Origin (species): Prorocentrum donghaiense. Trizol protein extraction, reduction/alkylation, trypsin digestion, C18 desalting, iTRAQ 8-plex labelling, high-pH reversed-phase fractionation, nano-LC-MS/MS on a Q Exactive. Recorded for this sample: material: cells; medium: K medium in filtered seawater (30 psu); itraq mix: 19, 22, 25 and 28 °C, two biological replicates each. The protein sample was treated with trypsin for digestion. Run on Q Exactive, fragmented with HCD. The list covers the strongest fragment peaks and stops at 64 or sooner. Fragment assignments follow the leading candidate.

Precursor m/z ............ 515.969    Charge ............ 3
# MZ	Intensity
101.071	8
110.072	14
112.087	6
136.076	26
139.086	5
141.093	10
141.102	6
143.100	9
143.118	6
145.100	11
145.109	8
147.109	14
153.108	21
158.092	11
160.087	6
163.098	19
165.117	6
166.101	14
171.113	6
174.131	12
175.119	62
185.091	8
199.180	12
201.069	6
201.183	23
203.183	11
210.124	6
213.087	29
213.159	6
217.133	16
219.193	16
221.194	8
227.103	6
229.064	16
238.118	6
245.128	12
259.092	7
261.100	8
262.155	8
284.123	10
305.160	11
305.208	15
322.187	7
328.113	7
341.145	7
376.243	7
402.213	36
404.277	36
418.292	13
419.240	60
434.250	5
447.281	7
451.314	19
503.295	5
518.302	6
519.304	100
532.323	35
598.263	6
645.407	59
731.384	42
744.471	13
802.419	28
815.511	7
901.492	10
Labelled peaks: 175.119 (y1 +R) | 322.187 (y2 +F) | 419.240 (y3 +P) | 210.124 (y3(2+)) | 532.323 (y4 +I) | 645.407 (y5 +L) | 744.471 (y6 +V) | 815.511 (y7 +A) | 404.277 (b1 +[iTRAQ8plex]-V) | 519.304 (b2 +D) | 731.384 (b4 +PD) | 802.419 (b5 +A) | 901.492 (b6 +V) | 158.092 (y1-NH3) | 305.160 (y2-NH3) | 402.213 (y3-NH3) | 143.118 (internal AV-CO) | 171.113 (internal AV) | 185.091 (internal DP-CO) | 213.087 (internal DP) | 213.159 (internal VL) | 217.133 (internal PF-CO) | 245.128 (internal PF) | 284.123 (internal PDA) | 328.113 (internal DPD) | 112.087 (immonium R-NH3)
Shortlist:
* [iTRAQ8plex]-VDPDAVLIPFR | very strong
Molecular formula: C65[13C]7H116N17[15N]O19 | Theoretical neutral mass: 1544.8869 Da | Share of listed intensity explained: 61% | Bond coverage: 9 of 10 | Precursor neutral mass: 1544.885 Da | Order not shown by the fragments: P3-D4